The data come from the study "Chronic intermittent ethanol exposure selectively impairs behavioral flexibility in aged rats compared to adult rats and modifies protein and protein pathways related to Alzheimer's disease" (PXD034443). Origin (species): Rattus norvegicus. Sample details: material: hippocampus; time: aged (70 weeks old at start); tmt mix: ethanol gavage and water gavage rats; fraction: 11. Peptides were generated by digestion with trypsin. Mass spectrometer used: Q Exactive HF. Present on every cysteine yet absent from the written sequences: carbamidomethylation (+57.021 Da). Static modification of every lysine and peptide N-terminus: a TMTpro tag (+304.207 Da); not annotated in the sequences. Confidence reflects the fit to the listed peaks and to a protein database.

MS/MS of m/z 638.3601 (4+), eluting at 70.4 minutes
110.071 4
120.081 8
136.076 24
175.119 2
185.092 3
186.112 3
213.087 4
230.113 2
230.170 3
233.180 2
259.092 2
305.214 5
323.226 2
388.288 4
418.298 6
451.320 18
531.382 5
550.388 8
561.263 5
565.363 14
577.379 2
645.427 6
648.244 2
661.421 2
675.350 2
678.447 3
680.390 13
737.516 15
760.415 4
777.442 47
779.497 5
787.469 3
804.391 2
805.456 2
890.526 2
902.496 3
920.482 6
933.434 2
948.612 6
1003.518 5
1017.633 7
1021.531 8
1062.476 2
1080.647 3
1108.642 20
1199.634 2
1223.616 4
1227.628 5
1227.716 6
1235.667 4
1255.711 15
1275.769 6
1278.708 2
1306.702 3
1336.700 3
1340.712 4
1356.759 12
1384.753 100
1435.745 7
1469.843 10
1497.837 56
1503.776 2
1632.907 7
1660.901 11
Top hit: KPNCFELYIPDNK
Assignment confidence: firm, 99%
Other possibilities: none
PTMs: only the fixed ones; Mass error: -0.8 ppm; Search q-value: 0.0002; Protein: Cytohesin-1 (Cyth1, P97694)
Peaks accounted for: 120.081 (imm(F)), 136.076 (imm(Y)), 185.092 (PD-CO internal), 213.087 (PD internal), 305.214 (tag ion), 451.320 (y(1)), 565.363 (y(2)), 648.244 (PNCFE internal), 680.390 (y(3)), 737.516 (b(1)), 760.415 (y(4)-NH3), 777.442 (y(4)), 890.526 (y(5)), 948.612 (b(3)), 1080.647 (a(4)), 1108.642 (b(4)), 1227.716 (a(5)), 1255.711 (b(5)), 1356.759 (a(6)), 1384.753 (b(6)), 1469.843 (a(7)), 1497.837 (b(7)), 1632.907 (a(8)), 1660.901 (b(8))